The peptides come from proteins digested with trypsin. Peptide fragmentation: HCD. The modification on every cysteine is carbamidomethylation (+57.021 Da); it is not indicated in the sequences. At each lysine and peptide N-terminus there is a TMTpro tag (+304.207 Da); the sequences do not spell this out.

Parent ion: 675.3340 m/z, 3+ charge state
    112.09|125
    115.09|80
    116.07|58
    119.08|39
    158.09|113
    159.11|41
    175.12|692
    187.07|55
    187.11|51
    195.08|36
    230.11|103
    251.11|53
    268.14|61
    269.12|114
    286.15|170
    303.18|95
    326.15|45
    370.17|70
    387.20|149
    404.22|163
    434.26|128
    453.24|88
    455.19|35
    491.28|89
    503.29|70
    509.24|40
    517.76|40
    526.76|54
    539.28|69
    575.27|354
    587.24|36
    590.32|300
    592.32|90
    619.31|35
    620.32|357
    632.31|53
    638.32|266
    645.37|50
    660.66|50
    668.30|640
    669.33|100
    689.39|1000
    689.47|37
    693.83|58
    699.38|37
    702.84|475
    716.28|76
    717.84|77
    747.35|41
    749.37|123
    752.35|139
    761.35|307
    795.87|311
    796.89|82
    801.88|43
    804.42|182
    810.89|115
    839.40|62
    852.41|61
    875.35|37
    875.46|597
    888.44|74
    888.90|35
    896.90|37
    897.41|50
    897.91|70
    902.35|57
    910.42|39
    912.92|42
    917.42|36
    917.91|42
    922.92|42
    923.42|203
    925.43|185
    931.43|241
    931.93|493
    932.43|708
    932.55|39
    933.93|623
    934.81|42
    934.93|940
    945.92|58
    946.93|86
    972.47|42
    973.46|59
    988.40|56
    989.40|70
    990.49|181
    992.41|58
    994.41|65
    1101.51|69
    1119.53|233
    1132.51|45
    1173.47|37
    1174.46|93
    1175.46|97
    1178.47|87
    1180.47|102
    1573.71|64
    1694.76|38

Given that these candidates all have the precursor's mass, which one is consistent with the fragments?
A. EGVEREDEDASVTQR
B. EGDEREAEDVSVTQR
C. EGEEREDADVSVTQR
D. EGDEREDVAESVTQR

C (EGEEREDADVSVTQR). Matched ions (b and y): 12 for A, 15 for B, 24 for C and 12 for D.

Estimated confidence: confident
Annotated peaks:
  175.12 y1
  303.18 y2
  404.22 y3
  503.29 y4
  590.32 y5
  689.39 y6
  804.42 y7
  875.46 y8
  990.49 y9
  1119.53 y10
  638.32 y11(2+)
  702.84 y12(2+)
  795.87 y14(2+)
  434.26 b1
  491.28 b2
  620.32 b3
  749.37 b4
  453.24 b5(2+)
  517.76 b6(2+)
  575.27 b7(2+)
  668.30 b9(2+)
  717.84 b10(2+)
  761.35 b11(2+)
  810.89 b12(2+)
  158.09 y1-NH3
  286.15 y2-NH3
  387.20 y3-NH3
  972.47 y9-H2O
  973.46 y9-NH3
  1101.51 y10-H2O
  693.83 y12-H2O(2+)
  1573.71 y14-NH3
  888.44 b5-NH3
  509.24 b6-NH3(2+)
  1132.51 b7-NH3
  752.35 b11-H2O(2+)
  801.88 b12-H2O(2+)
  852.41 b13-H2O(2+)
  592.32 a3
  669.33 p-H2O(3+)
  159.11 internal VS-CO
  187.07 internal GE
  187.11 internal VS
  230.11 internal TQ
  112.09 immonium R-NH3